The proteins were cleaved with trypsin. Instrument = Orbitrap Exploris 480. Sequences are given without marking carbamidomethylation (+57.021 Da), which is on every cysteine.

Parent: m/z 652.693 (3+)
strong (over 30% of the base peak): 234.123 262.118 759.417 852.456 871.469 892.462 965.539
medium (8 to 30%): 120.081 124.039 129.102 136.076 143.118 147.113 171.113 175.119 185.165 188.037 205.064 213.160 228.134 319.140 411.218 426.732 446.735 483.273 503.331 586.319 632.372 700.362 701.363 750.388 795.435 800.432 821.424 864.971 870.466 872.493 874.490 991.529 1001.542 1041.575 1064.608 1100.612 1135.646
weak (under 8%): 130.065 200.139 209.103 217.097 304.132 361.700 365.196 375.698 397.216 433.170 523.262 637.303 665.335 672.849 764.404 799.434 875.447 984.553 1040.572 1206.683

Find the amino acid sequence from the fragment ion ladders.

With m/z 652.693 and charge 3+, the precursor has a neutral mass of 1955.057 Da.

Series: y; read from: C-terminus; start: water plus a proton (19.018):
y1 175.119: +156.101 = R
y? 503.331: +328.212 = a gap (residues unknown)
y? 632.372: +129.041 = E
y? 795.435: +163.063 = Y
y? 852.456: +57.021 = G
y? 965.539: +113.083 = L/I
y? 1064.608: +99.069 = V
y? 1135.646: +71.038 = A
y? 1206.683: +71.037 = A
What remains between the final y ion and the whole peptide (MH+)? 749.38 = a gap (residues unknown)

The b-ion series, read from the N-terminus, with a start of 1.007 (one proton):
b2 228.134: +227.127 = a gap consistent with A + R, or L/I + N, or Q + V
b3 365.196: +137.062 = H
b5 523.262: +158.066 = a gap consistent with A + S, or G + T
b6 637.303: +114.041 = N
b7 750.388: +113.085 = L/I
b8 821.424: +71.036 = A
b9 892.462: +71.038 = A
b10 991.529: +99.067 = V

These singly charged ions give only part of the sequence: [227.127]H[158.066]NLAAVLGYE[328.212]R. Leu and Ile weigh the same, so both are written L.

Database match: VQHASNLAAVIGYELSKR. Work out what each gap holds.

227.127 = VQ (calculated 227.127)
158.066 = AS (calculated 158.069)
328.212 = LSK (calculated 328.211)
Total: 1955.059 Da calculated, 1955.057 Da from the precursor.

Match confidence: secure, 99%
Identified fragments: [(852.456, "y7"), (965.539, "y8"), (892.462, "b9"), (185.165, "internal-VI-CO"), (991.529, "b10"), (795.435, "y6"), (1135.646, "y10"), (1064.608, "y9"), (821.424, "b8"), (175.119, "y1"), (213.160, "internal-VI"), (136.076, "imm. Y"), (503.331, "y4"), (750.388, "b7"), (632.372, "y5"), (171.113, "internal-AV"), (143.118, "internal-AV-CO"), (411.218, "b8++"), (446.735, "b9++"), (864.971, "y16++"), (483.273, "y8++"), (426.732, "y7++"), (228.134, "b2"), (637.303, "b6"), (209.103, "internal-HA"), (1206.683, "y11"), (365.196, "b3"), (523.262, "b5"), (375.698, "b7++"), (200.139, "a2")]
Likely also present: NFGIAVNPNDLK (2+, m/z 651.34): y1 147.113, b2 262.118, b3 319.140, y5 586.319, y6 700.362, y7 799.434, y8 870.466, y10 1040.572